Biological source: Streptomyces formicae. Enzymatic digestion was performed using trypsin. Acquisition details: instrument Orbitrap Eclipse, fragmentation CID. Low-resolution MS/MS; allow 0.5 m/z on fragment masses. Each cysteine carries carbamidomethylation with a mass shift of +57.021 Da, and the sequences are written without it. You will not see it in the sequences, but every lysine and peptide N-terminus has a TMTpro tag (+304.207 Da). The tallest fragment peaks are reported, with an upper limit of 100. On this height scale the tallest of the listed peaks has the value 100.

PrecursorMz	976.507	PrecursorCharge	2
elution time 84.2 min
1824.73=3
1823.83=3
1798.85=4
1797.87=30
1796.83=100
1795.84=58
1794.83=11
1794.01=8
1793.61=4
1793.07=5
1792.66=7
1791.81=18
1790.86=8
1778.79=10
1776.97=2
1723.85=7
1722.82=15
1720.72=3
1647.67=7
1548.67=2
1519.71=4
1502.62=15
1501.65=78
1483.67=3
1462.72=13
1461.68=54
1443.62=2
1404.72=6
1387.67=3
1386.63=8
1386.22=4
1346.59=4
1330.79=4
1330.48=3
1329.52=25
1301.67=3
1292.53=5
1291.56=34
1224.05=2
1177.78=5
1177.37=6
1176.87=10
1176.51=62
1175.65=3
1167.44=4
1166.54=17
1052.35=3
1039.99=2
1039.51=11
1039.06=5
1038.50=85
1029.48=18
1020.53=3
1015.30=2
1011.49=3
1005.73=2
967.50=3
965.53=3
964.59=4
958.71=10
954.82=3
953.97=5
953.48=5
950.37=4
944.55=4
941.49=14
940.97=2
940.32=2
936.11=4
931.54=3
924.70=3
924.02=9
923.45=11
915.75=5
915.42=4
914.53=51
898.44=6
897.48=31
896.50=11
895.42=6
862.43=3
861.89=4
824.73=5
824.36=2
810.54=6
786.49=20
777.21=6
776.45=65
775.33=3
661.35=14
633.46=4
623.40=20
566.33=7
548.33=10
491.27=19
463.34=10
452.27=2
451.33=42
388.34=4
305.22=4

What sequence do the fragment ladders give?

The precursor is at m/z 976.507, its charge is 2+, and its neutral mass is 1950.999 Da.

The y series is read from the C-terminus and starts from water plus a proton (19.018):
y1 451.33: +432.31 = K(+304.21)
y2 566.33: +115.00 = D
y3 623.40: +57.07 = G
y4 786.49: +163.09 = Y
y5 914.53: +128.04 = Q
y6 1029.48: +114.95 = D
y7 1176.51: +147.03 = F
y8 1291.56: +115.05 = D
y9 1404.72: +113.16 = L/I
y10 1461.68: +56.96 = G
From the last y ion to the intact peptide (MH+): 490.33 = W with the terminal +304.21

b series, N-terminal residue first, counted from a proton (1.007):
b1 491.27: +490.26 = W with the terminal +304.21
b2 548.33: +57.06 = G
b3 661.35: +113.02 = L/I
b4 776.45: +115.10 = D
b5 923.45: +147.00 = F
b6 1038.50: +115.05 = D
b7 1166.54: +128.04 = Q
b8 1329.52: +162.98 = Y
b9 1386.63: +57.11 = G
b10 1501.65: +115.02 = D
Interval from the last b ion to the full peptide (MH+ less H2O): 432.35 = K(+304.21)

Assigned peptide WGIDFDQYGDK, theoretical mass 1950.997 Da. The ladders do not distinguish L from I.

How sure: 99%
Ions assigned:
451.33,y1
566.33,y2
623.40,y3
786.49,y4
914.53,y5
1029.48,y6
1176.51,y7
1291.56,y8
1404.72,y9
1461.68,y10
491.27,b1
548.33,b2
661.35,b3
776.45,b4
923.45,b5
1038.50,b6
1166.54,b7
1329.52,b8
1386.63,b9
1501.65,b10
896.50,y5-H2O
897.48,y5-NH3
1011.49,y6-H2O
1443.62,y10-H2O
1020.53,b6-H2O
1483.67,b10-H2O
463.34,a1
633.46,a3
895.42,a5
967.50,precursor-H2O²⁺
452.27,y1 13C
898.44,y5-NH3 13C
915.42,y5 13C
1167.44,b7 13C
1292.53,y8 13C
1330.48,b8 13C
1462.72,y10 13C
1502.62,b10 13C